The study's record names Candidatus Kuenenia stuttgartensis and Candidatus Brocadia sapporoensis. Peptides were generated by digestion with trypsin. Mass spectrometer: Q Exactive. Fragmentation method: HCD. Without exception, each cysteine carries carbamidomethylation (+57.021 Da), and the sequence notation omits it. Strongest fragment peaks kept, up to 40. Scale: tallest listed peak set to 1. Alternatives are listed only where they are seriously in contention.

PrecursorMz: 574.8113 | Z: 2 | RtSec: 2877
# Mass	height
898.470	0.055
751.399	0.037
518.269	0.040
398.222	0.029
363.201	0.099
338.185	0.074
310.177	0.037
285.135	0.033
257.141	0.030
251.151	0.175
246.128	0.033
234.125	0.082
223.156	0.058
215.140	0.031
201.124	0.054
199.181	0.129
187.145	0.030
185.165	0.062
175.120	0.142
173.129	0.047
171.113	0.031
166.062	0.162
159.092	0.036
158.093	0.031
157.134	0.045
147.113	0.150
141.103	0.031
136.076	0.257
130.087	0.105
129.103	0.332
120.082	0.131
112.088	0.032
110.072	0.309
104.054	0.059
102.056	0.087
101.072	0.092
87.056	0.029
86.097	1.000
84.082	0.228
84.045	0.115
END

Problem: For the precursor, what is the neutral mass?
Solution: It comes to 1147.608 Da, via (m/z − 1.00728) × 2.

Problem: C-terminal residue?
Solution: Lysine [K].

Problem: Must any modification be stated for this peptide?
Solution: No, there is none to report.

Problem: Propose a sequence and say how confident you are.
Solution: IHFAIEQYK (prob. 99%)

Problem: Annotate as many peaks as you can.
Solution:
84.045	imm E-H2O
84.082	imm K-NH3
86.097	imm L/I
101.072	imm Q
102.056	imm E
110.072	imm H
120.082	imm F
129.103	y(1)-H2O
130.087	y(1)-NH3
136.076	imm Y
147.113	y(1)
223.156	a(2)
251.151	b(2)
257.141	internal-HF-CO
285.135	internal-HF
310.177	y(2)
398.222	b(3)
518.269	y(8)++
751.399	y(6)
898.470	y(7)

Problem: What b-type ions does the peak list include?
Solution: b2 and b3.

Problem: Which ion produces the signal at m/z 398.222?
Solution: Ion b(3) is the peak at m/z 398.222: the first 3 residues (IHF), charge 1+.